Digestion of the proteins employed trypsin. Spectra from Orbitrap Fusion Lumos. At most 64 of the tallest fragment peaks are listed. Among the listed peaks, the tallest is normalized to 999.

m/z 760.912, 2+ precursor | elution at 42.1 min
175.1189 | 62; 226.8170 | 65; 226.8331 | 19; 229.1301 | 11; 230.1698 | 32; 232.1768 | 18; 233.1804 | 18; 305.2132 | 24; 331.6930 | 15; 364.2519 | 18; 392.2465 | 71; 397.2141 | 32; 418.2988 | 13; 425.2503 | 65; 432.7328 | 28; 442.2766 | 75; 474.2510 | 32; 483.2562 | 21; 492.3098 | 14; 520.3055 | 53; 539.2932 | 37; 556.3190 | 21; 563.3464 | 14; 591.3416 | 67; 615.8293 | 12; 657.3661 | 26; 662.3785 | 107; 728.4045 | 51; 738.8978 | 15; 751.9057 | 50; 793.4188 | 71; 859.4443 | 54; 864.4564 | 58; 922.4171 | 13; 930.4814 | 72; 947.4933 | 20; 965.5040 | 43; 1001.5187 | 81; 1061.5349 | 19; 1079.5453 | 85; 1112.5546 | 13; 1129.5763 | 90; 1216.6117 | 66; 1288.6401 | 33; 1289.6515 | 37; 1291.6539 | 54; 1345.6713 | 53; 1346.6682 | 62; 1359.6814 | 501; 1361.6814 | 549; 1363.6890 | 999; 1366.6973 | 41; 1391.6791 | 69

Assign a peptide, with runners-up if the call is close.
  [TMTpro]-SQAAMATNPVAR, 99%

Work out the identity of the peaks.
  662.3785 b4
  1129.5763 y11
  1079.5453 b8
  1001.5187 y10
  442.2766 y4
  930.4814 y9
  392.2465 b1
  793.4188 b5
  591.3416 b3
  425.2503 y4-NH3
  175.1189 y1
  864.4564 b6
  859.4443 y8
  520.3055 b2
  728.4045 y7
  751.9057 precursor-H2O++
  965.5040 b7
  539.2932 y5-NH3
  657.3661 y6
  305.2132 tag ion
  556.3190 y5
  947.4933 b7-H2O
  1061.5349 b8-H2O
  364.2519 a1
  563.3464 a3
  492.3098 a2
  1112.5546 y11-NH3
  229.1301 y2-NH3